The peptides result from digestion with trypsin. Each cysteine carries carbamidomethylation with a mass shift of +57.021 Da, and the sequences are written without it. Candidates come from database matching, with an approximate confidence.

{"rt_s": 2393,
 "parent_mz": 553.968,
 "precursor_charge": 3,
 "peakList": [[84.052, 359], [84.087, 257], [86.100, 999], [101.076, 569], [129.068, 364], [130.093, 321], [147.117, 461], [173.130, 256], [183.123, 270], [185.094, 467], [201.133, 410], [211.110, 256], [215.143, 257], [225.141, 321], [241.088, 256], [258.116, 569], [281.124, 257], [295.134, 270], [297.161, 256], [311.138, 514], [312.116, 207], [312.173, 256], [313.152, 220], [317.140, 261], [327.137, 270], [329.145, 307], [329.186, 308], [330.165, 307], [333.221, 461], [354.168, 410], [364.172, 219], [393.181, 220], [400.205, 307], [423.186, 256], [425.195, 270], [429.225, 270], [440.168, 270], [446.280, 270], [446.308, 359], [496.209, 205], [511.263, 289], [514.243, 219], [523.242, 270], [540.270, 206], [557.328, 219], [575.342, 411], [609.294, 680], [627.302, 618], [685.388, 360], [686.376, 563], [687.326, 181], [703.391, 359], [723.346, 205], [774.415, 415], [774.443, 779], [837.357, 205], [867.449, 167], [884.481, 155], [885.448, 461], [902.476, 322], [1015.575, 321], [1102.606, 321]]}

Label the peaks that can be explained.
129.068	b2
147.117	y1
215.143	y4-NH3++
311.138	int AQE-H2O
313.152	b4-H2O
329.145	int AQE
329.186	int TNL
330.165	int ELS
333.221	y3
446.308	y4
540.270	b6-H2O
557.328	y5-H2O
575.342	y5
627.302	b7-H2O
685.388	y6-H2O
686.376	y6-NH3
703.391	y6
774.443	y7
884.481	y8-H2O
885.448	y8-NH3
902.476	y8
1015.575	y9
1102.606	y10

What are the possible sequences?
GATTNLSLQAQELSVK
Confidence: very high, 99%

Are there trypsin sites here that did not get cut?
Zero.

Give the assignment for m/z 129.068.
m/z 129.068 represents b2, namely the first 2 residues (GA), charge 1+.

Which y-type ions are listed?
y1, y3, y4, y5, y6, y7, y8, y9 and y10.

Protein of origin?
TolC family protein (C2R92_08165, A0A2T6SKJ1, Helicobacter pylori), residues 98 to 113 (not unique: other genes encoding it, 21).